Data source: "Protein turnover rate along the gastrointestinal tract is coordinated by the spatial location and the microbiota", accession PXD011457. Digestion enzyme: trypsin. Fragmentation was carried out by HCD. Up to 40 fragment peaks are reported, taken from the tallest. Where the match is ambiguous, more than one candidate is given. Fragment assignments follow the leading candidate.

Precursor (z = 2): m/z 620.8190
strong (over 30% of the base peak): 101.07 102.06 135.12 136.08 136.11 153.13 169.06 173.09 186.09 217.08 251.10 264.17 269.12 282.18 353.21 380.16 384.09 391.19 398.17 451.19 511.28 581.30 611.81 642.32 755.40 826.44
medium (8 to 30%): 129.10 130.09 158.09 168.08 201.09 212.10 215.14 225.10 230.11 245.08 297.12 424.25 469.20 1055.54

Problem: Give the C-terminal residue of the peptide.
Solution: Lysine (K).

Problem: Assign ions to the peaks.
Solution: 153.13 [y1] | 282.18 [y2] | 353.21 [y3] | 424.25 [y4] | 511.28 [y5] | 642.32 [y6] | 755.40 [y7] | 826.44 [y8] | 1055.54 [y11] | 186.09 [b2] | 135.12 [y1-18] | 136.11 [y1-17] | 264.17 [y2-18] | 168.08 [b2-18] | 169.06 [b2-17] | 225.10 [b3-18] | 297.12 [b4-17] | 398.17 [b5-17] | 469.20 [b6-17] | 581.30 [b7-18] | 101.07 [a1] | 158.09 [a2] | 611.81 [prec-18^2+] | 173.09 [int AT] | 201.09 [int AE] | 212.10 [int GAT-18] | 230.11 [int GAT] | 102.06 [Imm-E]

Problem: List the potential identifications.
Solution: QGGATALMSAAEK[+6.0201] (0.99)

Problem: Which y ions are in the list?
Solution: y1, y2, y3, y4, y5, y6, y7, y8 and y11.

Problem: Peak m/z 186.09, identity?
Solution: Peak at m/z 186.09, assigned b2: the first 2 residues (QG), charge 1+.

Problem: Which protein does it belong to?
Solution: 2-5A-dependent ribonuclease (Rnasel, Q05921), residues 166 to 178.